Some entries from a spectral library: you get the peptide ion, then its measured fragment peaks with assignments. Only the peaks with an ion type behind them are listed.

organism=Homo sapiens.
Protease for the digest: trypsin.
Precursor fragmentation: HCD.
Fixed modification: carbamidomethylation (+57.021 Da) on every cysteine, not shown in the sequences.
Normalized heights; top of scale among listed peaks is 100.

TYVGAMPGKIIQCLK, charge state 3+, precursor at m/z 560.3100
101.071(13) imm(Q) | 104.053(24) imm(M) | 129.103(67) y1-H2O | 130.087(11) y1-NH3 | 133.043(12) imm(C(cam)) | 136.076(39) imm(Y) | 147.113(16) y1 | 228.135(27) VGA internal |
237.124(100) a2 | 265.119(39) b2 | 283.177(19) PGK internal | 528.816(48) y9++ | 531.266(9) y4-NH3 | 594.336(8) y10++ | 658.368(29) y12++ | 661.370(8) y5 |
707.899(35) y13++ | 774.455(9) y6 | 1056.626(30) y9
How sure: 90%